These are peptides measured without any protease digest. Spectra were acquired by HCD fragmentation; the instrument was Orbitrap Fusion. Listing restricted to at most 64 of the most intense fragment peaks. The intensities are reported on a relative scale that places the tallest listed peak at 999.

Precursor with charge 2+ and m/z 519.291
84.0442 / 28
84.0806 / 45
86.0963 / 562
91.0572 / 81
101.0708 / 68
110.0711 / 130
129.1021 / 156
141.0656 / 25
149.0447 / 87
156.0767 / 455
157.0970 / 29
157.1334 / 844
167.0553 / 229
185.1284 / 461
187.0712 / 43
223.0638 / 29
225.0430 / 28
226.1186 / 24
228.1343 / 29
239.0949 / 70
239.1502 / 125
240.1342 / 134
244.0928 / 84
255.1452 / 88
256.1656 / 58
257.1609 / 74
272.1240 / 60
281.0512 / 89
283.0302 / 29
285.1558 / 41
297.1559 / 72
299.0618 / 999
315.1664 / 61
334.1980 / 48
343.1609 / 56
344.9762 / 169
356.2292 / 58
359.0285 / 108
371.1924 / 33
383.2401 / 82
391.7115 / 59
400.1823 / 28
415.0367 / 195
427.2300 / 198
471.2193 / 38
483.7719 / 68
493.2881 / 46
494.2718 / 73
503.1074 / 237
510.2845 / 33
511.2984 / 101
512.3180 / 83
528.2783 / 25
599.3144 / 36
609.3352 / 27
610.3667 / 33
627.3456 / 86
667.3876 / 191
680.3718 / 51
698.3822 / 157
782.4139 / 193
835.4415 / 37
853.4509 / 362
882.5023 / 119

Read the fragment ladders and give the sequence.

The neutral mass of the precursor (m/z 519.291, 2+) is 1036.567 Da.

The y series is read from the C-terminus and starts from water plus a proton (19.018):
y1 156.0767: +137.0589 = H
y2 255.1452: +99.0685 = V
y3 383.2401: +128.0949 = K
y4 511.2984: +128.0583 = Q
y5 610.3667: +99.0683 = V
y6 667.3876: +57.0209 = G
y7 782.4139: +115.0263 = D
y8 853.4509: +71.0370 = A
Whole peptide (MH+) minus the last y ion: 184.12 = a gap that may be A + L/I (this step gives no order)

From a start of one proton (1.007), the b ions read from the N-terminal end:
b2 185.1284: +184.1211 = a gap that may be A + L/I (this step gives no order)
b3 256.1656: +71.0372 = A
b4 371.1924: +115.0268 = D
b 882.5023: +511.3099 = an unresolved gap
Subtracting water and the last b ion from MH+: 137.06 = H

Partial sequence: [184.1211]ADGVQKVH.

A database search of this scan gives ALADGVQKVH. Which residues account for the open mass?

Gap 184.1211 -> AL (184.121)
Its calculated mass is 1036.567 Da, and the precursor gives 1036.567.

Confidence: secure
Explained peaks: 156.0767 = y1 +H, 255.1452 = y2 +V, 383.2401 = y3 +K, 511.2984 = y4 +Q, 610.3667 = y5 +V, 667.3876 = y6 +G, 334.1980 = y6++, 782.4139 = y7 +D, 391.7115 = y7++, 853.4509 = y8 +A, 427.2300 = y8++, 483.7719 = y9++ +L, 185.1284 = b2 +AL, 256.1656 = b3 +A, 371.1924 = b4 +D, 882.5023 = b9, 493.2881 = y4-H2O, 494.2718 = y4-NH3, 835.4415 = y8-H2O, 157.1334 = a2, 510.2845 = precursor-H2O++, 129.1021 = int GV-CO, 157.0970 = int GV, 187.0712 = int AD, 228.1343 = int VQ, 244.0928 = int ADG, 257.1609 = int QK, 272.1240 = int DGV, 285.1558 = int GVQ, 343.1609 = int ADGV, 356.2292 = int VQK, 400.1823 = int DGVQ, 84.0442 = imm. Q-NH3, 84.0806 = imm. K-NH3, 86.0963 = imm. L/I, 101.0708 = imm. Q, 110.0711 = imm. H